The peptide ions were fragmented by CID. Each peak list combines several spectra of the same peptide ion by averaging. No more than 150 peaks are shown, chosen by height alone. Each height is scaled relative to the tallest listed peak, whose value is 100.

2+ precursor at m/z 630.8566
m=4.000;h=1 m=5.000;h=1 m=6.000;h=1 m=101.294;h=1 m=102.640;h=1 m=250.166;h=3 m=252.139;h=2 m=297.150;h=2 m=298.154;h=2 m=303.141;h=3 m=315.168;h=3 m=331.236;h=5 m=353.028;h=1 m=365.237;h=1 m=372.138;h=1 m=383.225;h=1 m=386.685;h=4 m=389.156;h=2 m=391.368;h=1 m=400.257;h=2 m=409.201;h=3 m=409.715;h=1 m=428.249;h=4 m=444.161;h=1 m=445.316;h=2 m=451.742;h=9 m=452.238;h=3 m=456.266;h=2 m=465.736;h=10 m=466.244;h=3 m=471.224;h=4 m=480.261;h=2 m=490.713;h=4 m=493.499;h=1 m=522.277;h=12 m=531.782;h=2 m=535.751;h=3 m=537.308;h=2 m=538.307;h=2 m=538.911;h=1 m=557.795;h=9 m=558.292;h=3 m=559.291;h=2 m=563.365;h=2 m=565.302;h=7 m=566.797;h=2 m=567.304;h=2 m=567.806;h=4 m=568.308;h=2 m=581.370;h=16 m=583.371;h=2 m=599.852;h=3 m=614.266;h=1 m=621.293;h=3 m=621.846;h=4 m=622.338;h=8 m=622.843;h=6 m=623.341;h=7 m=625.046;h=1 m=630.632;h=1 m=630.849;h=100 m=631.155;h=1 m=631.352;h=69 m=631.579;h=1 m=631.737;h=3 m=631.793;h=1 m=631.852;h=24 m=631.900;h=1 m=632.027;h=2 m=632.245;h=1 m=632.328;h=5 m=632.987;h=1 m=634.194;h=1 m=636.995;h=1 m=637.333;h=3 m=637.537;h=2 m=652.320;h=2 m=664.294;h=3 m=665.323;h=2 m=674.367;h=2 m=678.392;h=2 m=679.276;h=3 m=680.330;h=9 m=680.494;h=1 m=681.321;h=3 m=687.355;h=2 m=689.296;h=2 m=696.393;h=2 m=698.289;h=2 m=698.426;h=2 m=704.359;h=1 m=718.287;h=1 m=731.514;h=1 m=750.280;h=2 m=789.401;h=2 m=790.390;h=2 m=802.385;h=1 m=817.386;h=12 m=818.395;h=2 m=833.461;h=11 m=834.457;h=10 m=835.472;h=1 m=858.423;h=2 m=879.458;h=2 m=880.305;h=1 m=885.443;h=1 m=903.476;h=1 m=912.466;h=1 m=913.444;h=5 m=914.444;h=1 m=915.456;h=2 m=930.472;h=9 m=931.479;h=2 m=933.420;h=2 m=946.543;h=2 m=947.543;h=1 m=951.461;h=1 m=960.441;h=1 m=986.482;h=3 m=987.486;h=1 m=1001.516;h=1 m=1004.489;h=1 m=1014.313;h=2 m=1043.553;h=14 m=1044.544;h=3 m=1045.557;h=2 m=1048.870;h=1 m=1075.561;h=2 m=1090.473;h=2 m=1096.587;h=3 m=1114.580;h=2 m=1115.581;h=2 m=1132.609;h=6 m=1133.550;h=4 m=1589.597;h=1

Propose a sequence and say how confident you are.
KGEIHDHLLAK - 0.99

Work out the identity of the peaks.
[(297.150, "b(3)-H2O"), (315.168, "b(3)"), (331.236, "y(3)"), (400.257, "a(4)"), (409.201, "b(7)++"), (428.249, "b(4)"), (465.736, "b(8)++"), (466.244, "b(8)++ isotope"), (522.277, "b(9)++"), (537.308, "a(5)"), (557.795, "b(10)++"), (558.292, "b(10)++ isotope"), (565.302, "b(5)"), (566.797, "y(10)++"), (567.304, "y(10)++ isotope"), (581.370, "y(5)"), (621.846, "prec-H2O++"), (622.338, "prec-NH3++"), (622.843, "prec-NH3++ isotope"), (623.341, "prec-NH3++ 2nd isotope"), (630.849, "prec++"), (631.352, "prec++ isotope"), (678.392, "y(6)-H2O"), (680.330, "b(6)"), (696.393, "y(6)"), (789.401, "a(7)"), (817.386, "b(7)"), (818.395, "b(7) isotope"), (833.461, "y(7)"), (834.457, "y(7) isotope"), (835.472, "y(7) 2nd isotope"), (912.466, "b(8)-H2O"), (913.444, "b(8)-NH3"), (914.444, "b(8)-NH3 isotope"), (930.472, "b(8)"), (931.479, "b(8) isotope"), (946.543, "y(8)"), (947.543, "y(8) isotope"), (1043.553, "b(9)"), (1044.544, "b(9) isotope"), (1045.557, "b(9) 2nd isotope"), (1075.561, "y(9)"), (1096.587, "b(10)-H2O"), (1114.580, "b(10)"), (1115.581, "y(10)-NH3"), (1132.609, "y(10)")]

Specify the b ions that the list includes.
b3, b4, b5, b6, b7, b8, b9 and b10.

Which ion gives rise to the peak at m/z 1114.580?
Peak m/z 1114.580 -> b(10): the first 10 residues (KGEIHDHLLA), charge 1+.

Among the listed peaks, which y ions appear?
y3, y5, y6, y7, y8, y9 and y10.